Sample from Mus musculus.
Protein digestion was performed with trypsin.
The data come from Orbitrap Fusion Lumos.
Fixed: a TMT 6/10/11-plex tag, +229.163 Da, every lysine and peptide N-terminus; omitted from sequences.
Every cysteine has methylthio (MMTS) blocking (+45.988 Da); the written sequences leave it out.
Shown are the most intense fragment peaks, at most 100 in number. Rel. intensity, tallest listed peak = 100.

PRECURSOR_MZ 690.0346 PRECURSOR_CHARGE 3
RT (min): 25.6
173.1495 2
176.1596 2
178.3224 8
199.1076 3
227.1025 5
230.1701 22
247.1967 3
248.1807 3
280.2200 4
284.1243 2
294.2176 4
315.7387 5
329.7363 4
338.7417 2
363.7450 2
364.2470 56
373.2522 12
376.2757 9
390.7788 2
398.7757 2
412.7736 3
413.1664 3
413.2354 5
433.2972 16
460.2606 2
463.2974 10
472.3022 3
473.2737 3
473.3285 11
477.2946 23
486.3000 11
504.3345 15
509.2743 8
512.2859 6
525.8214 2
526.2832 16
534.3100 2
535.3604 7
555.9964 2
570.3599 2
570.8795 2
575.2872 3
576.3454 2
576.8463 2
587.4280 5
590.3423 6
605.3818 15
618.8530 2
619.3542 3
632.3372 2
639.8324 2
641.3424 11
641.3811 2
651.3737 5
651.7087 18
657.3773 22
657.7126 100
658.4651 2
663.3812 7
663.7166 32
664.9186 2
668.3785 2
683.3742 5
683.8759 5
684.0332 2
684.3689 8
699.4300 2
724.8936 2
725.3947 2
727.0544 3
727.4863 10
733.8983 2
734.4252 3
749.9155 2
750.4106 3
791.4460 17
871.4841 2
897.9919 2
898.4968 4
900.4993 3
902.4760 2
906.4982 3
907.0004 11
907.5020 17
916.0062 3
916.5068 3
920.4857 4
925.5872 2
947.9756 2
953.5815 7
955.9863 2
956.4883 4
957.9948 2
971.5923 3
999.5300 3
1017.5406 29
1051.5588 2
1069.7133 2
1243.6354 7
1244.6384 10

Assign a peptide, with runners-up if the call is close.
KAS[Phospho]PEPEGETAGK (prob. 0.99)

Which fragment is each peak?
m/z 199.1076: int PE-CO
m/z 227.1025: int PE
m/z 230.1701: tag ion
m/z 284.1243: int PEG
m/z 294.2176: b_1²⁺
m/z 329.7363: b_2²⁺
m/z 364.2470: b_3-H3PO4²⁺
m/z 376.2757: y_1
m/z 412.7736: b_4-H3PO4²⁺
m/z 413.1664: int EPEG
m/z 413.2354: b_3²⁺
m/z 433.2972: y_2
m/z 477.2946: b_5-H3PO4²⁺
m/z 504.3345: y_3
m/z 509.2743: y_8²⁺
m/z 525.8214: b_6-H3PO4²⁺
m/z 526.2832: b_5²⁺
m/z 587.4280: b_1
m/z 590.3423: b_7-H3PO4²⁺
m/z 605.3818: y_4
m/z 618.8530: b_8-H3PO4²⁺
m/z 619.3542: b_8-H3PO4²⁺ iso1
m/z 657.3773: precursor-H3PO4³⁺
m/z 658.4651: b_2
m/z 683.3742: b_9-H3PO4²⁺
m/z 683.8759: b_9-H3PO4²⁺ iso1
m/z 684.0332: precursor-H2O³⁺
m/z 727.4863: b_3-H3PO4
m/z 733.8983: b_10-H3PO4²⁺
m/z 734.4252: y_5
m/z 791.4460: y_6
m/z 902.4760: y_7-H2O
m/z 920.4857: y_7
m/z 953.5815: b_5-H3PO4
m/z 999.5300: y_8-H2O
m/z 1017.5406: y_8
m/z 1051.5588: b_5
m/z 1243.6354: y_10
m/z 1244.6384: y_10 iso1